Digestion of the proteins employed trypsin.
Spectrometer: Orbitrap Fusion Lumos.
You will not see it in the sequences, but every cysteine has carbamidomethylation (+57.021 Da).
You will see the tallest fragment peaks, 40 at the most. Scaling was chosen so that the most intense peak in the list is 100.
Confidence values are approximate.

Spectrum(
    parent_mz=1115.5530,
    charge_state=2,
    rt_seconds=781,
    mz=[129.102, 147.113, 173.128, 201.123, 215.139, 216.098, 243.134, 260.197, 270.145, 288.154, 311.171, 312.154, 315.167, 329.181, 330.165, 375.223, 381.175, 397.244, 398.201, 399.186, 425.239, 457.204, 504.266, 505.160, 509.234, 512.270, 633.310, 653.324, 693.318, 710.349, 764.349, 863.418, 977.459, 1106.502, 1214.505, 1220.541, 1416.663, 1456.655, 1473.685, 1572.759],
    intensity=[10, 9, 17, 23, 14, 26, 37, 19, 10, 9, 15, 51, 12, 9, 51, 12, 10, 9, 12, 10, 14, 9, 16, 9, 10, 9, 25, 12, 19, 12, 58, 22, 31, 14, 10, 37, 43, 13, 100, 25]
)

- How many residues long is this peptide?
  20 residues long.

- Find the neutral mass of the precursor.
  With 1.00728 as the proton mass, (m/z − 1.00728) × 2 = 2229.091 Da.

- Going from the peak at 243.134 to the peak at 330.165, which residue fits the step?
  Gap: 87.031 | Match: serine (S) | Residue mass: 87.032

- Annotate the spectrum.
  y(1)-H2O	129.10
y(1)	147.11
internal SL-CO	173.13
internal SL	201.12
a(2)	215.14
internal SQ	216.10
b(2)	243.13
y(2)	260.20
internal SLS-H2O	270.15
internal SLS	288.15
internal PVN	311.17
b(3)-H2O	312.15
internal SQV	315.17
internal LSQ	329.18
b(3)	330.17
y(3)	375.22
b(4)-H2O	425.24
internal VNEN	457.20
y(4)	504.27
internal MEED	505.16
b(5)-H2O	512.27
y(5)	633.31
internal PVNENV	653.32
y(6)	764.35
y(7)	863.42
y(8)	977.46
y(9)	1106.50
y(10)	1220.54
y(12)	1416.66
y(13)-NH3	1456.66
y(13)	1473.69
y(14)	1572.76

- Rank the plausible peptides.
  {"LESLSQVGPVNENVMEEDLK": "99%"}

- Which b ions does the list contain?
  b2 and b3.